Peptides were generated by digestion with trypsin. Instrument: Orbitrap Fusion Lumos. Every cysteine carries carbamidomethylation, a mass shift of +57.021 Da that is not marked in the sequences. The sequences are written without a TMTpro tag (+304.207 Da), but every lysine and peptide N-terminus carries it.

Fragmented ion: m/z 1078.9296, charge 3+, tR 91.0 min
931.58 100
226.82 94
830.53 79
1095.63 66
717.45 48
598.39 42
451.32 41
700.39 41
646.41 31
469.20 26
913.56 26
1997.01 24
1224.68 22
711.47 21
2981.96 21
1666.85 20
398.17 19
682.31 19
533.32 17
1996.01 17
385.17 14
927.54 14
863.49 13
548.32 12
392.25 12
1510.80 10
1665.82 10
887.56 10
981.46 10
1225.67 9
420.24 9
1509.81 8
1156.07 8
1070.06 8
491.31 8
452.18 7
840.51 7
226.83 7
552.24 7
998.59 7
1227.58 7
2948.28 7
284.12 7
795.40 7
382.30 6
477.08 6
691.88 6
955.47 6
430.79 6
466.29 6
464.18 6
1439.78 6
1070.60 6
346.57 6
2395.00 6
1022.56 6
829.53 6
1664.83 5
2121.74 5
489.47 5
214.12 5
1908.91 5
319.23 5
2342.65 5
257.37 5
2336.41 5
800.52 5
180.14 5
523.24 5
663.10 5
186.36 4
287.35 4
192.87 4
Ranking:
  DLLAITPGENAVNIADVEPASELFK [very high, 99%]
PTMs: only the fixed ones; Molecular formula: C133[13C]14H238N30[15N]4O46; Calculated monoisotopic mass: 3233.7681 Da; Error: -0.3 ppm; Neutral mass: 3233.767 Da; Order not shown by the fragments: P7-I14, A15-V17
Peak identities: 931.58 is b6; 830.53 is b5; 1095.63 is y7; 717.45 is b4; 598.39 is y2; 451.32 is y1; 646.41 is b3; 469.20 is PGENA internal; 913.56 is b6-H2O; 1224.68 is y8; 711.47 is y3; 398.17 is PGEN internal; 533.32 is b2; 385.17 is TPGE internal; 927.54 is y5; 548.32 is y7^2; 392.25 is a1; 1510.80 is y11 isotope; 420.24 is b1; 1509.81 is y11; 840.51 is y4; 998.59 is y6; 284.12 is PGE internal; 214.12 is VN internal